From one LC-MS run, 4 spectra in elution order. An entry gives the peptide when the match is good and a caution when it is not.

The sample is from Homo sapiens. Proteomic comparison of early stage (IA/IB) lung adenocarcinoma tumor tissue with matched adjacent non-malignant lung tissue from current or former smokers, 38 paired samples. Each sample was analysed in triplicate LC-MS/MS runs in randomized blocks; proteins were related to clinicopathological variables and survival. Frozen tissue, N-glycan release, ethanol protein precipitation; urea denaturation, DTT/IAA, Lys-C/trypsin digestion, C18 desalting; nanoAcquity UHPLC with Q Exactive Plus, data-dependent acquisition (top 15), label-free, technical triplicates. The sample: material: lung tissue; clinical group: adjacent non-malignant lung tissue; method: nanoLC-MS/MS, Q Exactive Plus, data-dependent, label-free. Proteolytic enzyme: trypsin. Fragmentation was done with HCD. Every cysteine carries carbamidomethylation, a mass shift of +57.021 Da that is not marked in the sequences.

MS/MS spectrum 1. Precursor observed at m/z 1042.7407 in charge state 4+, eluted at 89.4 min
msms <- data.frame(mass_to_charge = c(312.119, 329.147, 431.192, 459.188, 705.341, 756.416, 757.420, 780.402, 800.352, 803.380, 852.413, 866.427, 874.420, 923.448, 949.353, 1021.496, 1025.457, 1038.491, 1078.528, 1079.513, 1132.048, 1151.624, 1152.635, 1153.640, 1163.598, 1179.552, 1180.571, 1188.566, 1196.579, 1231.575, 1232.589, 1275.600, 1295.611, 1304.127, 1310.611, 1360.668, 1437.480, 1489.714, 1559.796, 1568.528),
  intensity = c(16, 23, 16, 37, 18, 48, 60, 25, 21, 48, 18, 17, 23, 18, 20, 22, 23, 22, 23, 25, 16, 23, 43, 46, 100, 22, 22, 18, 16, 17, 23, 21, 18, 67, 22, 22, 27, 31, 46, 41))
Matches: {"QEAFLENEDLGNSLGSAEALLQKHEDFEEAFTAQEEK via the M+1 peak": "85%"}
Mods: none; Share of listed intensity explained: 31%; Taxon: Homo sapiens
Annotated peaks: 705.341 y(6); 852.413 y(7); 923.448 y(8); 1132.048 y(19)++; 1196.579 y(20)++; 1275.600 y(22)++; 1304.127 y(23)++; 1360.668 y(24)++; 1489.714 y(27)++; 329.147 b(3); 1188.566 b(32)+++; 1310.611 y(11)-H2O; 1295.611 y(23)-NH3++; 312.119 b(3)-NH3; 459.188 b(4)-NH3

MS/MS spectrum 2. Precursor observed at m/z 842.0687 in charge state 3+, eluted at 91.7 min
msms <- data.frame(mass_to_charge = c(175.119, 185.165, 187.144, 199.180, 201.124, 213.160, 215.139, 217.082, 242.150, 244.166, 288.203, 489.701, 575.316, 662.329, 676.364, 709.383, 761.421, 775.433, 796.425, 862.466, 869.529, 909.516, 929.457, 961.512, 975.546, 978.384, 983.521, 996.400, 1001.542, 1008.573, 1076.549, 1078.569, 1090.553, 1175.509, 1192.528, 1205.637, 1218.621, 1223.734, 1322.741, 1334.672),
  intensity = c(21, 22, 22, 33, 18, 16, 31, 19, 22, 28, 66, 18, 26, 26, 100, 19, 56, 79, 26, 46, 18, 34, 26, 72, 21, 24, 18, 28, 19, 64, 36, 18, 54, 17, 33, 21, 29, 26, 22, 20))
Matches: {"PSAYNFDNSPVLQEWVTATDIR via the M+1 peak": "70%", "PSAYNFDNSPVLQ[Deamidated]EWVTATDIR": "20%"}
Taxon: Homo sapiens
Annotated peaks (first sequence): 175.119 y(1); 288.203 y(2); 575.316 y(5); 676.364 y(6); 775.433 y(7); 961.512 y(8); 1090.553 y(9); 1218.621 y(10); 996.400 b(9); 1192.528 b(11); 1175.509 b(11)-NH3; 185.165 int VL-CO; 201.124 int VT; 213.160 int VL; 217.082 int TD; 242.150 int LQ

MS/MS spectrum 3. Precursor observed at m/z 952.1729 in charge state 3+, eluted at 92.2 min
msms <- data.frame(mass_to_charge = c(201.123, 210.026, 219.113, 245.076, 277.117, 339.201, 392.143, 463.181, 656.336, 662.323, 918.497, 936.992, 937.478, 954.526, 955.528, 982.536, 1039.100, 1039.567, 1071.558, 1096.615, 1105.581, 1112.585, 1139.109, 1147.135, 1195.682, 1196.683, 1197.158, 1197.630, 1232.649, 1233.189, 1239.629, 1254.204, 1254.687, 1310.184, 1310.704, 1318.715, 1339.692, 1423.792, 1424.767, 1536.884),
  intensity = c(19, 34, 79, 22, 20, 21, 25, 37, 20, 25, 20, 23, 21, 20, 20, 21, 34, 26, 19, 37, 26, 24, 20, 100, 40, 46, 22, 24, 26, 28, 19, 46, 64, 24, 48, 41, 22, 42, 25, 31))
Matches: {"AFEN[Deamidated]VTDLQWLILDHNLLENSKIK": "90%"}
Mods: deamidation on N4; Share of listed intensity explained: 53%; Taxon: Homo sapiens
Annotated peaks: 1195.682 y(10); 1310.704 y(11); 1423.792 y(12); 1536.884 y(13); 982.536 y(16)++; 1039.100 y(17)++; 1096.615 y(18)++; 1147.135 y(19)++; 1196.683 y(20)++; 1318.715 y(22)++; 219.113 b(2); 463.181 b(4); 1310.184 y(22)-NH3++; 201.123 int VT; 245.076 int EN[Deamidated]; 277.117 int FE; 392.143 int FEN[Deamidated]

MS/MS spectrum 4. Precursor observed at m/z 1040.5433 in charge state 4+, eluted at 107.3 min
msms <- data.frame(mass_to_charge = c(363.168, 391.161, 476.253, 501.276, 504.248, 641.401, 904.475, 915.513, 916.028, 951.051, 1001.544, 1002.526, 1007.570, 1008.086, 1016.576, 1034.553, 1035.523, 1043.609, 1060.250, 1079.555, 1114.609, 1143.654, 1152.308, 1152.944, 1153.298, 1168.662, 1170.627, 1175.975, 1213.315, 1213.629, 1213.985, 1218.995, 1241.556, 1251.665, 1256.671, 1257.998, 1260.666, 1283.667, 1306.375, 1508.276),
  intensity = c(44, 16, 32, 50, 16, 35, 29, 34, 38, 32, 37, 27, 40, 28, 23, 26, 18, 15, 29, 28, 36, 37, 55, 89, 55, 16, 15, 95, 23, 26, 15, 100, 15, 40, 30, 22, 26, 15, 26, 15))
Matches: {"AGDFLEANYMNLQRSYTVAIAGYALAQ[Deamidated]MGRLKGPLLNK": "80%", "AGDFLEANYMNLQRSYTVAIAGYALAQMGRLKGPLLN[Deamidated]K": "5%"}
Taxon: Homo sapiens
Annotated peaks (first sequence): 641.401 y(6); 916.028 y(17)++; 1008.086 y(19)++; 1043.609 y(20)++; 1143.654 y(22)++; 1016.576 y(28)+++; 1060.250 y(29)+++; 1114.609 y(30)+++; 391.161 b(4); 504.248 b(5); 363.168 a(4); 476.253 a(5)